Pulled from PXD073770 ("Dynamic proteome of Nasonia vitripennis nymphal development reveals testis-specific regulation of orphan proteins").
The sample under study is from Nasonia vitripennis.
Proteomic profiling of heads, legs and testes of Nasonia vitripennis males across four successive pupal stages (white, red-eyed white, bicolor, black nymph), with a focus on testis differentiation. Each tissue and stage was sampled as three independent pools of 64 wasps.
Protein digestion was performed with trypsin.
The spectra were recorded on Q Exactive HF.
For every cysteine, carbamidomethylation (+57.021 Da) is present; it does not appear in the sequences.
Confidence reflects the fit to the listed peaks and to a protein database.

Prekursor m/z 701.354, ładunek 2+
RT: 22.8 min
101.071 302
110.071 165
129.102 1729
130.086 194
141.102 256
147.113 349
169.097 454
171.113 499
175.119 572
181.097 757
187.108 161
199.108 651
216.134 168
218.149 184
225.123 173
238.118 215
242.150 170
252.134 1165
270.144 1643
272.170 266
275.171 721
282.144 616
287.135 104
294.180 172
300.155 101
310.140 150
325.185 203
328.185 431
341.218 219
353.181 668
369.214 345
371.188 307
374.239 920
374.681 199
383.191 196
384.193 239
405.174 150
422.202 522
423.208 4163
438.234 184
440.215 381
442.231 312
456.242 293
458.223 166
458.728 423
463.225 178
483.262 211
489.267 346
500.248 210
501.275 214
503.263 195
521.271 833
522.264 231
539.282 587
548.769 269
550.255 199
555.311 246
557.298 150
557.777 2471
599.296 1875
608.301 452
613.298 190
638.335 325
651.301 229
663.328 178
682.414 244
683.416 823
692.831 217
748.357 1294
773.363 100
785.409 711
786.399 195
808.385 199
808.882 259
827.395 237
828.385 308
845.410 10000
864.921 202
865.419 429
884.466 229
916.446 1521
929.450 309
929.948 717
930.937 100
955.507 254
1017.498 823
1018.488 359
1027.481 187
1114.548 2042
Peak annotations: 175.119 -> y1+ | 463.225 -> y4+ | 550.255 -> y5+ | 651.301 -> y6+ | 748.357 -> y7+ | 374.681 -> y7++ | 845.410 -> y8+ | 423.208 -> y8++ | 916.446 -> y9+ | 458.728 -> y9++ | 1017.498 -> y10+ | 1114.548 -> y11+ | 557.777 -> y11++ | 608.301 -> y12++ | 187.108 -> b2+ | 557.298 -> b6+ | 827.395 -> y8-H2O+ | 828.385 -> y8-NH3+ | 500.248 -> y10-H2O++ | 548.769 -> y11-H2O++ | 599.296 -> y12-H2O++ | 169.097 -> b2-H2O+ | 270.144 -> b3-H2O+ | 539.282 -> b6-H2O+ | 692.831 -> parent-NH3++ | 171.113 -> internal TP-CO | 181.097 -> internal TP-H2O | 199.108 -> internal TP | 282.144 -> internal TPT-H2O | 300.155 -> internal TPT | 383.191 -> internal PPTS
Suggested sequence: VSTPTAPPTSSSNR
ID confidence: near certain, 99%
Alternatives: n/a
Modifications: none
Explained intensity: 62%
Bond coverage: 10 of 13
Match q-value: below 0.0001
Stretches of unproven order: V1-S2, S11-N13